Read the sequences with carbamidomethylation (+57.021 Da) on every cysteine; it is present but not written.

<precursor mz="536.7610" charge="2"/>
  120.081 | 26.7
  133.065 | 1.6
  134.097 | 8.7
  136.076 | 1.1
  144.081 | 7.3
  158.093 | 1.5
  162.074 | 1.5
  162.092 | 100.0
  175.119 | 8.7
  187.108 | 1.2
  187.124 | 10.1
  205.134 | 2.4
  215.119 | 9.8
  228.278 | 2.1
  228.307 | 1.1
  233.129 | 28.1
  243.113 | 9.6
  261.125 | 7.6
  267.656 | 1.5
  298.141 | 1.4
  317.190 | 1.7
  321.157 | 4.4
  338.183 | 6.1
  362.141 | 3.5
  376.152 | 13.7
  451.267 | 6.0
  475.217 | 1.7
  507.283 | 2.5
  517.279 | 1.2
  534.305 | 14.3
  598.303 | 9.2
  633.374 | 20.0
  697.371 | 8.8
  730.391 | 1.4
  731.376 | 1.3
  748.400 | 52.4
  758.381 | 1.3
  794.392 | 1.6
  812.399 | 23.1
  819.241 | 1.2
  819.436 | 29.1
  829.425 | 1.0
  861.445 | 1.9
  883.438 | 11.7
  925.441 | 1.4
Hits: {"[Acetyl]-FADVM[Oxidation]IYR": "85%", "another sequence or form": "15%"}
Modifications: acetylation on the N-terminus and oxidation on M5
Chemical formula: C49H73N11O14S
Theoretical neutral mass: 1071.5059 Da
Error: +1.4 ppm
Explained intensity: 86%
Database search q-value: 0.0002
Annotation: 120.081 -> Imm-F, 136.076 -> Imm-Y, 158.093 -> y1-NH3, 162.092 -> a1, 175.119 -> y1, 233.129 -> a2, 243.113 -> b2-H2O, 261.125 -> b2, 321.157 -> y2-NH3, 338.183 -> y2, 362.141 -> DVM[Oxidation] internal, 376.152 -> b3, 451.267 -> y3, 475.217 -> b4, 534.305 -> y4-CH4SO, 598.303 -> y4, 633.374 -> y5-CH4SO, 697.371 -> y5, 748.400 -> y6-CH4SO, 794.392 -> y6-H2O, 812.399 -> y6, 819.436 -> y7-CH4SO, 883.438 -> y7

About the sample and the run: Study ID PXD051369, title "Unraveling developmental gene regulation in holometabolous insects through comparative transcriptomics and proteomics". The specimen is from Bombyx mori. Conditions of this sample: material: whole animal; time: pupa, day 3 post-pupation; stage: pupa. Digestion of the proteins employed trypsin. MS instrument: Orbitrap Exploris 480 | fragmentation: HCD.